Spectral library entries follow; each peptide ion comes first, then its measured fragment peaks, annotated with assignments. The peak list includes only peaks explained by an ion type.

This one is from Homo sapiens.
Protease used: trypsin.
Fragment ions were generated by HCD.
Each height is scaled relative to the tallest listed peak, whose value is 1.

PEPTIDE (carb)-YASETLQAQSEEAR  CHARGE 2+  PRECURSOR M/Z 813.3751
790.3688 : 1.00 y7
918.4266 : 0.97 y8
1132.5598 : 0.88 y10
1031.5122 : 0.65 y9
175.1192 : 0.58 y1
179.0816 : 0.53 a1
207.0764 : 0.50 b1
278.1135 : 0.39 b2
136.0758 : 0.38 Y immonium
719.3317 : 0.38 y6
347.1353 : 0.37 b3-H2O
591.2728 : 0.36 y5
1348.6354 : 0.34 y12
300.1193 : 0.32 int. SET-H2O
577.2255 : 0.32 b5-H2O
246.1562 : 0.29 y2
476.1782 : 0.25 b4-H2O
901.4023 : 0.25 y8-NH3
1261.6007 : 0.21 y11
573.2635 : 0.19 y5-H2O
375.1987 : 0.19 y3
1419.6680 : 0.19 y13
365.1448 : 0.18 b3
318.1294 : 0.17 int. SET
242.1500 : 0.17 int. LQ
Est. probability: 99%

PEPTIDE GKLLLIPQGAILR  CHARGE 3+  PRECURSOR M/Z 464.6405
529.3448 : 1.00 y5
377.7314 : 0.49 y7 2+
657.4016 : 0.36 y6
525.3757 : 0.35 b5
754.4568 : 0.32 y7
638.4584 : 0.26 b6
226.1183 : 0.25 int. PQ
369.2165 : 0.24 y7-NH3 2+
175.1186 : 0.21 y1
640.3784 : 0.20 y6-NH3
227.1749 : 0.17 int. LL
412.2899 : 0.13 b4
340.2571 : 0.11 int. LLL
281.1959 : 0.11 b3-H2O
199.1801 : 0.11 int. LL-CO
497.3800 : 0.10 a5
401.2863 : 0.10 y3
299.2068 : 0.09 b3
186.1235 : 0.09 b2
288.2017 : 0.09 y2
198.1234 : 0.08 int. PQ-CO
394.2810 : 0.06 b4-H2O
396.2222 : 0.06 int. IPQG
271.1758 : 0.04 y2-NH3
242.1498 : 0.03 int. GAI
507.3670 : 0.03 b5-H2O
620.4454 : 0.03 b6-H2O
282.1796 : 0.03 b3-NH3
468.3544 : 0.03 int. KLLL
254.1859 : 0.02 b5-H2O 2+
737.4243 : 0.02 y7-NH3
Est. probability: 99%

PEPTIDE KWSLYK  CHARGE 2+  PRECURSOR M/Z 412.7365
129.1022 : 1.00 y1-H2O
136.0756 : 0.46 Y immonium
310.1756 : 0.42 y2
130.0862 : 0.42 y1-NH3
696.3707 : 0.38 y5
147.1126 : 0.37 y1
510.2919 : 0.29 y4
369.1915 : 0.26 int. WSL-H2O
159.0914 : 0.15 W immonium
298.1548 : 0.14 b2-NH3
173.1283 : 0.12 int. SL-CO
292.1653 : 0.11 y2-H2O
423.2598 : 0.11 y3
256.1074 : 0.11 int. WS-H2O
385.1862 : 0.09 b3-NH3
387.2022 : 0.08 int. WSL
201.1232 : 0.07 int. SL
274.1182 : 0.06 int. WS
678.3606 : 0.05 b5
498.2716 : 0.04 b4-NH3
364.1851 : 0.04 int. SLY
515.2981 : 0.04 b4
315.1788 : 0.04 b2
650.3630 : 0.04 a5
661.3323 : 0.03 b5-NH3
287.1844 : 0.03 a2
404.2234 : 0.03 precursor-NH3 2+
487.3028 : 0.02 a4
Est. probability: 99%